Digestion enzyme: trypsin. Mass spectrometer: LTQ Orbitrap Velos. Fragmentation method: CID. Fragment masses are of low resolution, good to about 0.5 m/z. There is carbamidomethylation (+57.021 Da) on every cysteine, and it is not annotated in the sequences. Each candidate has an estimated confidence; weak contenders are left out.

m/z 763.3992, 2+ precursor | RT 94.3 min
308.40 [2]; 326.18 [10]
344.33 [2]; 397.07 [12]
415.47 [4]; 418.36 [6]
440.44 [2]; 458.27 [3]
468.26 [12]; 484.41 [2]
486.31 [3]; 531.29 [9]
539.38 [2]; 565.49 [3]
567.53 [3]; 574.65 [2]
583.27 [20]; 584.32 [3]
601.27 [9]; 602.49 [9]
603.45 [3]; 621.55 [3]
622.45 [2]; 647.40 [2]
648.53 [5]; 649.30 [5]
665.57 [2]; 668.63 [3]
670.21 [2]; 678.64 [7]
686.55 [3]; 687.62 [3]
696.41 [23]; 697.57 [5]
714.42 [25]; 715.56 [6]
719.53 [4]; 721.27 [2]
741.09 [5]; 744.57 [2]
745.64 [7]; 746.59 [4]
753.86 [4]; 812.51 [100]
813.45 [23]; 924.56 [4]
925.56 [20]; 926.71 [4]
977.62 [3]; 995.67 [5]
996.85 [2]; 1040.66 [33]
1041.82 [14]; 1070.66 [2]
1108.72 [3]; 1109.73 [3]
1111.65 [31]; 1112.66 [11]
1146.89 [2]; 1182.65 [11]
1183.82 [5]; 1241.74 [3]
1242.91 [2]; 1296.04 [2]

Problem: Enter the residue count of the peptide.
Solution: A total of 14 residues.

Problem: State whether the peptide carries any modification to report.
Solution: Nope.

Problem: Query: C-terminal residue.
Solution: Phenylalanine (F)

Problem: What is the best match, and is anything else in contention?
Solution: ETLAADIPLAIDHF (confident, 99%)

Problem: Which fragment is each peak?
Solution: y3+ +DHF 418.36, y4+ +I 531.29, y5+ +A 602.49, y7+ +PL 812.51, y8+ +I 925.56, y9+ +D 1040.66, y10+ +A 1111.65, y11+ +A 1182.65, y12++ +L 648.53, b3+ +ETL 344.33, b5+ +AA 486.31, b6+ +D 601.27, b7+ +I 714.42, b9+ +PL 924.56, b10+ +A 995.67, b11+ +I 1108.72, b3-H2O+ 326.18, b5-H2O+ 468.26, b6-H2O+ 583.27, b7-H2O+ 696.41, b10-H2O+ 977.62, a5+ 458.27, y5+ isotope 603.45, b7-H2O+ isotope 697.57, y7+ isotope 813.45, y8+ isotope 926.71, b10+ isotope 996.85, y9+ isotope 1041.82, b11+ isotope 1109.73, y10+ isotope 1112.66, y11+ isotope 1183.82

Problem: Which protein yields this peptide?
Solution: Aldehyde dehydrogenase family protein (MXAN_5040, Q1D2C8), residues 112 to 125.

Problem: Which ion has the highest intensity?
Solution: The ion at m/z 812.51 is y7+, corresponding to the last 7 residues (PLAIDHF), charge 1+.

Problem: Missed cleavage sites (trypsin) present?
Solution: None.